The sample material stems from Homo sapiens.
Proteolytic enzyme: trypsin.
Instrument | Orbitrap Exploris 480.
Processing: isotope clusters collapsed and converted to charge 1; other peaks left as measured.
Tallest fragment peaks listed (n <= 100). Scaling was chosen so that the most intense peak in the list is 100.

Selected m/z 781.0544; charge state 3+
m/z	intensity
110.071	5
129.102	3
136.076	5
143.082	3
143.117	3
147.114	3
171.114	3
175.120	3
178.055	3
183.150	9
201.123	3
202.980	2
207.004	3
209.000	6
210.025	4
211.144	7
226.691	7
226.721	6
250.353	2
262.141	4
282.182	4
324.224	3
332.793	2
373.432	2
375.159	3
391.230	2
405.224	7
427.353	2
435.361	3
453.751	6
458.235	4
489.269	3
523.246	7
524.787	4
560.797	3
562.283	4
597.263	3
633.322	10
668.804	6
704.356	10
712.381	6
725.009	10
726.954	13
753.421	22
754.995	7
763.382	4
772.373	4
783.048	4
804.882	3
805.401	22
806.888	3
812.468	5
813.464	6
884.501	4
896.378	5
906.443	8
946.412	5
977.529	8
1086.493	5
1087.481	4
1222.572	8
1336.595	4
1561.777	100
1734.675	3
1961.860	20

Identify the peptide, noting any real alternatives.
LPISVDSPPAAADSNTTAASNVDK (prob. 0.99)

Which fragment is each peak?
129.102 y1-H2O, 147.114 y1, 183.150 a2, 211.144 b2, 262.141 y2, 324.224 b3, 562.283 y5, 633.322 y6, 704.356 y7, 712.381 b7, 805.401 y8, 806.888 y17-NH3++, 906.443 y9, 977.529 b10, 1222.572 y12